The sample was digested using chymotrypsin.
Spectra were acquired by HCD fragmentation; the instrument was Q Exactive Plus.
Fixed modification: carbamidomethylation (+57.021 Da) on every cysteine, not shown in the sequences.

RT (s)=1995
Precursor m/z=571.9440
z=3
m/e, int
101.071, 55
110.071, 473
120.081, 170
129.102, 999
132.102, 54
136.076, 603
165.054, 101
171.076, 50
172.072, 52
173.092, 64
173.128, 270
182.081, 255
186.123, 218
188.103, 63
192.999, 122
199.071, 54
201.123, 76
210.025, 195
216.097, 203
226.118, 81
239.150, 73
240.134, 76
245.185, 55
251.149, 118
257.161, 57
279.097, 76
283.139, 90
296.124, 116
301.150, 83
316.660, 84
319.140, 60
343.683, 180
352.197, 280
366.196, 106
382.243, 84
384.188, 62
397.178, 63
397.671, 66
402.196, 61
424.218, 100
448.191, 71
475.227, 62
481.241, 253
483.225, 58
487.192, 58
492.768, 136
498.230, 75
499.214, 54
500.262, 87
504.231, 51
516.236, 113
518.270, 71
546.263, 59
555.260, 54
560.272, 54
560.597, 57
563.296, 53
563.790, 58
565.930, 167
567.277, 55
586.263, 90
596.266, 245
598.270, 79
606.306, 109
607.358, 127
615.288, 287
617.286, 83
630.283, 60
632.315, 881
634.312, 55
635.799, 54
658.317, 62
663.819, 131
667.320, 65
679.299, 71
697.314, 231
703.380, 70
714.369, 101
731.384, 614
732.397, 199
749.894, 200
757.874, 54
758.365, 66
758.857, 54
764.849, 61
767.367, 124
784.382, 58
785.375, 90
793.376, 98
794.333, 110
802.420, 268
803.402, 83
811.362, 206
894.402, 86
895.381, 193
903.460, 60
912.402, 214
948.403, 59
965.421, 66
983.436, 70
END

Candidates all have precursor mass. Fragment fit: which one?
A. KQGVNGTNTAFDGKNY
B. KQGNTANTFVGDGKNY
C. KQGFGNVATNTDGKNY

C
Matched b and y fragment ions: 8 for A, 8 for B and 18 for C.

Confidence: 99%
Assigned peaks:
* 101.07 = Q immonium
* 120.08 = b2-H2O(2+)
* 136.08 = Y immonium
* 172.07 = int. GN
* 173.09 = int. AT
* 182.08 = y1
* 186.12 = int. GK
* 188.10 = int. TN-CO
* 216.10 = int. TN
* 239.15 = b2-H2O
* 240.13 = b2-NH3
* 257.16 = b2
* 279.10 = y2-NH3
* 296.12 = y2
* 301.15 = int. DGK
* 316.66 = b6(2+)
* 319.14 = int. FGN
* 366.20 = b7(2+)
* 397.18 = y7-H2O(2+)
* 397.67 = y7-NH3(2+)
* 402.20 = int. TDGK
* 424.22 = y3
* 448.19 = y8-NH3(2+)
* 481.24 = y4
* 483.23 = y9-H2O(2+)
* 500.26 = b5-H2O
* 518.27 = b5
* 596.27 = y5
* 615.29 = b6-NH3
* 632.32 = b6
* 679.30 = y6-H2O
* 697.31 = y6
* 731.38 = b7
* 757.87 = b15-H2O(2+)
* 758.37 = b15-NH3(2+)
* 793.38 = y15(2+)
* 794.33 = y7-NH3
* 802.42 = b8
* 811.36 = y7
* 894.40 = y8-H2O
* 895.38 = y8-NH3
* 903.46 = b9
* 912.40 = y8
* 965.42 = y9-H2O
* 983.44 = y9